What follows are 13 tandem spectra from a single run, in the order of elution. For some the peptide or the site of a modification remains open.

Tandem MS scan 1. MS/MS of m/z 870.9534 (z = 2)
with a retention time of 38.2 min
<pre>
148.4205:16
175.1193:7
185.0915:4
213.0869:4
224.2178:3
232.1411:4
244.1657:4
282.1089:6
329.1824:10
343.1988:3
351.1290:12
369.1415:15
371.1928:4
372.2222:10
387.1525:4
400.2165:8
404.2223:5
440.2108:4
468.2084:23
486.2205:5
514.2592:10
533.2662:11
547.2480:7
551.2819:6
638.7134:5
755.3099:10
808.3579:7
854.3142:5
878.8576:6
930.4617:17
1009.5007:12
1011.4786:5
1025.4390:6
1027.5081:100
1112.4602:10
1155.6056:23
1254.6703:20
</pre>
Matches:
1. DPSSVVKPPKGDEASAR picked at isotope +1 (0.99)
Mods: none
Calculated monoisotopic mass: 1738.8850 Da
Share of listed intensity explained: 66%
Cleavages seen: 9 of 16
Ion assignments: y1 175.1193, a2 185.0915, b2 213.0869, b3-H2O 282.1089, b4-H2O 369.1415, internal PSSV 371.1928, b4 387.1525, y4 404.2223, b5-H2O 468.2084, b5 486.2205, y10(2+) 514.2592, y5 533.2662, y9 930.4617, y10-H2O 1009.5007, y10 1027.5081, y11 1155.6056, y12 1254.6703

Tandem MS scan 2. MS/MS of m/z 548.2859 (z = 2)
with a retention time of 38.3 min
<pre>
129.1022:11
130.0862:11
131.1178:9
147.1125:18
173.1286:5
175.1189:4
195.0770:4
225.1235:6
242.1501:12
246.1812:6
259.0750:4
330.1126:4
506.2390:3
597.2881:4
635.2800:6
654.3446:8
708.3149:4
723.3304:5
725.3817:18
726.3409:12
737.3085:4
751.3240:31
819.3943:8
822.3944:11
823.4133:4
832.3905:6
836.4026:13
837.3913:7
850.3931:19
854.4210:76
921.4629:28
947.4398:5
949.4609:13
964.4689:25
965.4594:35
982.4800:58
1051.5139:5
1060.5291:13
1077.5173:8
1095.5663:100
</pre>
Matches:
1. IQEAGTEVVK, carrying a sodium ion in place of a proton (+21.982 Da) at an undetermined site (0.90)
Ion assignments: y1-H2O 129.1022, y1-NH3 130.0862, y1 147.1125, b2-NH3 225.1235, b2 242.1501, y2 246.1812, y6 654.3446, a7 723.3304, y7 725.3817, b7 751.3240, a8 822.3944, y8-NH3 837.3913, b8 850.3931, y8 854.4210, a9 921.4629, b9 949.4609, y9-H2O 964.4689, y9-NH3 965.4594, y9 982.4800, precursor 1095.5663

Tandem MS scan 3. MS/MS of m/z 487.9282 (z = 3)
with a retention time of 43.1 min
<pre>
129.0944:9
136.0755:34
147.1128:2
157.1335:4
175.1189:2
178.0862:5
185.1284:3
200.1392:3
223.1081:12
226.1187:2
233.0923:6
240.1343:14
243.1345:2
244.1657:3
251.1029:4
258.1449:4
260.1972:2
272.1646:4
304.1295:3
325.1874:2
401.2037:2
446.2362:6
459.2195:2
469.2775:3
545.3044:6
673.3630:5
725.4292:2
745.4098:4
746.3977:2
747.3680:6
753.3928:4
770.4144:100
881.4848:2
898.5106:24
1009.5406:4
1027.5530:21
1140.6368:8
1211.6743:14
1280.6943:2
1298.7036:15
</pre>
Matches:
1. YSAIEKPQVSSPR (0.99)
Mods: none
Calculated monoisotopic mass: 1460.7623 Da
Share of listed intensity explained: 86%
Cleavages seen: 10 of 12
Ion assignments: Y immonium 136.0755, internal AI-CO 157.1335, y1 175.1189, internal AI 185.1284, a2 223.1081, internal PQ 226.1187, b2-H2O 233.0923, internal EK-H2O 240.1343, internal IE 243.1345, b2 251.1029, internal EK 258.1449, b3-H2O 304.1295, internal PQV 325.1874, internal SAIE 401.2037, y4 446.2362, y5 545.3044, y6 673.3630, y7-NH3 753.3928, y7 770.4144, y8-NH3 881.4848, y8 898.5106, y9-H2O 1009.5406, y9 1027.5530, y10 1140.6368, y11 1211.6743, y12-H2O 1280.6943, y12 1298.7036

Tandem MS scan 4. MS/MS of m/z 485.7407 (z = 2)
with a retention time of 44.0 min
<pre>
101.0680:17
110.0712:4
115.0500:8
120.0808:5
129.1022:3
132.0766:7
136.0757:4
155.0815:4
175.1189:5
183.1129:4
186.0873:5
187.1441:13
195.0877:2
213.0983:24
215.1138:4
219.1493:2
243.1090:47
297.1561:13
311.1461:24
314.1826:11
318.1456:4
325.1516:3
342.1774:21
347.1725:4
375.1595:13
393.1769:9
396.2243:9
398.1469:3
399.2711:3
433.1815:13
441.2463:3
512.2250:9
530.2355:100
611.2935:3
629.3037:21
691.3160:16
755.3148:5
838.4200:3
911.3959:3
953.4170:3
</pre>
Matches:
1. GGQVVPGYGH (0.99)
Mods: none
Calculated monoisotopic mass: 969.4668 Da
Share of listed intensity explained: 61%
Cleavages seen: 6 of 9
Specificity: one end was not made by the enzyme
Ion assignments: H immonium 110.0712, b2 115.0500, Y immonium 136.0757, internal PG 155.0815, internal GQ 186.0873, y2-H2O 195.0877, y2 213.0983, a3 215.1138, b3 243.1090, a4 314.1826, internal PGY 318.1456, b4-NH3 325.1516, b4 342.1774, y4 433.1815, b5 441.2463, y5 530.2355, y6 629.3037

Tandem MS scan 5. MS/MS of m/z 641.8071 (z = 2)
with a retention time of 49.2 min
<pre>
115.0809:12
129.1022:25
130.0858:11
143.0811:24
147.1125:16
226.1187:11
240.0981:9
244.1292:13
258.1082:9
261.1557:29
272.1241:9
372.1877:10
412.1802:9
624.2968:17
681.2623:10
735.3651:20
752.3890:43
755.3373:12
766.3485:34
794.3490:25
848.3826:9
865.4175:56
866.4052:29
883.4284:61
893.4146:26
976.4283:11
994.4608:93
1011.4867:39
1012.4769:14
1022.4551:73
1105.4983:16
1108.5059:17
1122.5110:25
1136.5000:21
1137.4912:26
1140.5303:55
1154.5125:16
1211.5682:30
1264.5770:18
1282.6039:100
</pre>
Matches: not identified

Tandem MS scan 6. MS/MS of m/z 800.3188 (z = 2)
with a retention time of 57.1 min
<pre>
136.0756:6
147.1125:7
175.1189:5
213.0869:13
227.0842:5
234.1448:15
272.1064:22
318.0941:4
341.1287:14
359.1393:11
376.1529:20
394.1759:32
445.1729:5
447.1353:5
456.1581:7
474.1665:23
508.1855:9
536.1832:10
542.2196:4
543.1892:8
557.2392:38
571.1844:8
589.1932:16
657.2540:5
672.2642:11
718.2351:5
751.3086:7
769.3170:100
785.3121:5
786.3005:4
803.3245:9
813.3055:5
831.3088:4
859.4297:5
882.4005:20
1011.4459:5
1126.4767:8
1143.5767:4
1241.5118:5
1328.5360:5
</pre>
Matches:
1. C(pyrocam)KSDDELPDYC(cam)SK (0.75)
Ion assignments: Y immonium 136.0756, y1 147.1125, internal PD 213.0869, y2 234.1448, b2 272.1064, internal SDD 318.0941, b3-H2O 341.1287, b3 359.1393, y6-H2O(2+) 376.1529, y3 394.1759, internal SDDE 447.1353, b4-H2O 456.1581, b4 474.1665, internal PDYC(cam) 536.1832, y4 557.2392, b5-H2O 571.1844, b5 589.1932, y5 672.2642, b6 718.2351, y6-H2O 751.3086, y6 769.3170, b7-H2O 813.3055, y7 882.4005, y8 1011.4459, y9 1126.4767, y10 1241.5118, y11 1328.5360

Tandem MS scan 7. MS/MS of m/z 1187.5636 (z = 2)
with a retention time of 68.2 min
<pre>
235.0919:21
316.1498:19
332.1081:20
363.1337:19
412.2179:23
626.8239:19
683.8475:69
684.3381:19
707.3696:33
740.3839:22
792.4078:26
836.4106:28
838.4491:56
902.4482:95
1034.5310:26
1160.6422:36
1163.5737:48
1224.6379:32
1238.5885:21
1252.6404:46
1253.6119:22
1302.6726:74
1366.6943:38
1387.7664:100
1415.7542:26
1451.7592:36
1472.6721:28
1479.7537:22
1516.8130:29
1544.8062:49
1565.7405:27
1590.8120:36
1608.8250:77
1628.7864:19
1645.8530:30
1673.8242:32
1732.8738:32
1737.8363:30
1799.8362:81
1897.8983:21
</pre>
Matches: unassigned

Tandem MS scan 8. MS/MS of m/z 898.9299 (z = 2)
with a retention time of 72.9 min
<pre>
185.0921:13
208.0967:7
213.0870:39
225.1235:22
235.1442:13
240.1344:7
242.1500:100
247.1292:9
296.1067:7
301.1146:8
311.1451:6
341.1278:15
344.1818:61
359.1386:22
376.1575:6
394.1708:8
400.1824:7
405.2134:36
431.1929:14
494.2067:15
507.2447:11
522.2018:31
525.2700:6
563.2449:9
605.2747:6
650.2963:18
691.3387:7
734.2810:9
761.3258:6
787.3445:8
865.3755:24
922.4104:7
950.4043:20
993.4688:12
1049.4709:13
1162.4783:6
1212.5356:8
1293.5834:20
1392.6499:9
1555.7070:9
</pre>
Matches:
1. LQYVGNEKPTC(cam)YPDI (0.99)
Mods: carbamidomethylation on C11
Calculated monoisotopic mass: 1795.8451 Da
Share of listed intensity explained: 70%
Cleavages seen: 8 of 14
Specificity: one end was not made by the enzyme
Ion assignments: internal PD-CO 185.0921, internal PD 213.0870, b2-NH3 225.1235, b2 242.1500, y2 247.1292, internal GNE 301.1146, internal PTC(cam)-H2O 341.1278, y3 344.1818, internal PTC(cam) 359.1386, internal VGNE 400.1824, b3 405.2134, y4 507.2447, internal PTC(cam)Y 522.2018, internal PTC(cam)YPD 734.2810, y7 865.3755, y8 993.4688, y11 1293.5834, y12 1392.6499, y13 1555.7070

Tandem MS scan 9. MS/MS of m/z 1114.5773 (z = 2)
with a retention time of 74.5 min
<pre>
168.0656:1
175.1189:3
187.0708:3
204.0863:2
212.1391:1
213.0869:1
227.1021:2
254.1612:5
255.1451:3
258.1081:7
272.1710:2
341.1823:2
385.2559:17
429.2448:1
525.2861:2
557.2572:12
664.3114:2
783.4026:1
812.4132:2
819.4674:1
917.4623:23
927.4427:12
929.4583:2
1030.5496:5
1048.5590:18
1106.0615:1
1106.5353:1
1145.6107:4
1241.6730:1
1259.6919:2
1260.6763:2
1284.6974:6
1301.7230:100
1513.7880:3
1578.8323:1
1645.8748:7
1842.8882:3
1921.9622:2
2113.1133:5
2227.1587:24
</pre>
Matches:
1. DAAIPDK(me)SDPRPPAPWDLPR (0.60)
2. DAAIPDKSD(me)PRPPAPWDLPR (0.15)
3. DAAIPD(me)KSDPRPPAPWDLPR (0.10)
Ion assignments, taking the likeliest candidate: y1 175.1189, b2 187.0708, internal PD 213.0869, y2-H2O 254.1612, y2-NH3 255.1451, b3 258.1081, y2 272.1710, y3 385.2559, internal PDK(me)SD 557.2572, internal PPAPWD 664.3114, b8 812.4132, b9 927.4427, y9-H2O 1030.5496, y9 1048.5590, precursor-NH3(2+) 1106.0615, y11 1301.7230, y14 1645.8748, y19 2113.1133

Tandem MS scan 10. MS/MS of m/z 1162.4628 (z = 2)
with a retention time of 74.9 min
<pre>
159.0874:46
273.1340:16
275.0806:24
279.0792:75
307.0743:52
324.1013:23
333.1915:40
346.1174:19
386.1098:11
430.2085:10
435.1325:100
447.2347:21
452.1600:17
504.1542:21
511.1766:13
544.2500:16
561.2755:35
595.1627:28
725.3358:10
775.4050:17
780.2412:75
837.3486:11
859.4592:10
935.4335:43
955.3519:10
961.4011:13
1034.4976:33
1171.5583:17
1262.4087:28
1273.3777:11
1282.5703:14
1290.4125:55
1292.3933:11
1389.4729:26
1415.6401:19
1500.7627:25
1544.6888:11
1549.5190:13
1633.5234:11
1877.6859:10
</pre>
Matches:
1. C(pyrocam)YQC(cam)NAEDEHVC(cam)TLNNWK (0.75)
Ion assignments: internal C(cam)N 275.0806, a2 279.0792, b2 307.0743, y2 333.1915, internal C(cam)NA 346.1174, y3-NH3 430.2085, b3 435.1325, y3 447.2347, internal YQC(cam) 452.1600, internal EDEH 511.1766, y4-NH3 544.2500, y4 561.2755, b4 595.1627, y6 775.4050, b6 780.2412, y7 935.4335, y8 1034.4976, y9 1171.5583, b10-NH3 1273.3777, b10 1290.4125, b11 1389.4729, y11 1415.6401, y12 1544.6888, b12 1549.5190, b13-NH3 1633.5234, b15 1877.6859

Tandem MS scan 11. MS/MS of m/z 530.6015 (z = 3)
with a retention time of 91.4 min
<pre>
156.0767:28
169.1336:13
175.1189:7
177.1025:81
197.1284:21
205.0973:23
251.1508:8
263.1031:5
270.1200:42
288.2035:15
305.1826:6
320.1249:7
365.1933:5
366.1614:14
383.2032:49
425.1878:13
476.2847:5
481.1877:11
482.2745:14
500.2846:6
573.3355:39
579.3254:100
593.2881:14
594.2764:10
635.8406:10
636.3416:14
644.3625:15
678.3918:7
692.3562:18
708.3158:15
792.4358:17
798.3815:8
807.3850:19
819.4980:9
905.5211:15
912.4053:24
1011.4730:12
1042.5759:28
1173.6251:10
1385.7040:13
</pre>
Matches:
1. GFDPMHINVPVIGGH (0.99)
Mods: none
Calculated monoisotopic mass: 1588.7820 Da
Share of listed intensity explained: 78%
Cleavages seen: 12 of 14
Specificity: one end was not made by the enzyme
Ion assignments: y1 156.0767, internal VP-CO 169.1336, a2 177.1025, internal VP 197.1284, b2 205.0973, internal HI 251.1508, internal FD 263.1031, y3 270.1200, b3 320.1249, y4-H2O 365.1933, internal PMH 366.1614, y4 383.2032, internal DPMH 481.1877, y5 482.2745, y6 579.3254, internal PMHIN 593.2881, y12(2+) 635.8406, y12(2+)+i 636.3416, y7 678.3918, internal PMHINV 692.3562, y8 792.4358, y9 905.5211, b8 912.4053, b9 1011.4730, y10 1042.5759, y11 1173.6251, y13 1385.7040

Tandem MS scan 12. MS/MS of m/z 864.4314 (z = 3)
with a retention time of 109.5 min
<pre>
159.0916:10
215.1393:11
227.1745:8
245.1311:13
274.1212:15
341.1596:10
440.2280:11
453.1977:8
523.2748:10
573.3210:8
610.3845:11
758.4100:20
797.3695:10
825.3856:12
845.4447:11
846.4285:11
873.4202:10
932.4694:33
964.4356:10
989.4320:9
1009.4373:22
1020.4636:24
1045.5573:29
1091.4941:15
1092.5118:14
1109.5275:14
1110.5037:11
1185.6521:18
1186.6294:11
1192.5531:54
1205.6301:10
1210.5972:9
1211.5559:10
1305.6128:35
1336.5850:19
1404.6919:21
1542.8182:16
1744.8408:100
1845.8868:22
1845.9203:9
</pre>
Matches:
1. IC(cam)SGTLITPGWVLTAGHC(cam)LFSDGK picked at isotope +1 (0.90)
Mods: carbamidomethylation on C2 and carbamidomethylation on C18
Calculated monoisotopic mass: 2589.2720 Da
Share of listed intensity explained: 49%
Cleavages seen: 8 of 23
Ion assignments: W immonium 159.0916, internal TL 215.1393, internal LI 227.1745, b2 274.1212, internal PGW 341.1596, internal PGWV 440.2280, b8 846.4285, y9 1020.4636, y10 1091.4941, y11 1192.5531, y12 1305.6128, y13 1404.6919, y16 1744.8408, y17 1845.8868

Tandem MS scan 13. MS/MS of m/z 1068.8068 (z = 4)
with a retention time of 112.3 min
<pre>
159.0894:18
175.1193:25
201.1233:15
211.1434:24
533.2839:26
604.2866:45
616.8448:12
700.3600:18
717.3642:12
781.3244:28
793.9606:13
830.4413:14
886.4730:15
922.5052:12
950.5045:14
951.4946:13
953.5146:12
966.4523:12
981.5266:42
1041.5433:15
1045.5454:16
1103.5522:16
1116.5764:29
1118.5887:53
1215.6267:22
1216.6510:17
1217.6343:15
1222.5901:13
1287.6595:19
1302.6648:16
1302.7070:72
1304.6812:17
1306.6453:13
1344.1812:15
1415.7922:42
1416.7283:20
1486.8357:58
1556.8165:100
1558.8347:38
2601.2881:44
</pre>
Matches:
1. LRDDSIPLAHIAIAVEGAGWESADNIPLMVANTLIGAWDR picked at isotope +1 (0.90)
Mods: none
Calculated monoisotopic mass: 4270.1845 Da
Share of listed intensity explained: 62%
Cleavages seen: 16 of 39
Ion assignments: W immonium 159.0894, y1 175.1193, internal SI 201.1233, internal IP 211.1434, y5 604.2866, b6 700.3600, y6 717.3642, y7 830.4413, b17(2+) 886.4730, b19(2+) 950.5045, b9 981.5266, y9 1045.5454, y10 1116.5764, b10 1118.5887, y11 1215.6267, b12 1302.7070, b13 1415.7922, b14 1486.8357, y14 1556.8165

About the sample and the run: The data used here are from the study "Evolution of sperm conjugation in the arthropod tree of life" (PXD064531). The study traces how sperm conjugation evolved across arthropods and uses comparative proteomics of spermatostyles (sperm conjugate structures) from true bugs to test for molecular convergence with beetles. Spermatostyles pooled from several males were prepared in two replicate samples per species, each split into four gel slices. Sample details: organism: Cuerna striata; material: spermatostyles (pooled from several males); extract: SDS-PAGE gel slice, in-gel tryptic digest; fraction: gel slice 4. The proteins underwent trypsin digestion. Measured on Orbitrap Fusion Lumos.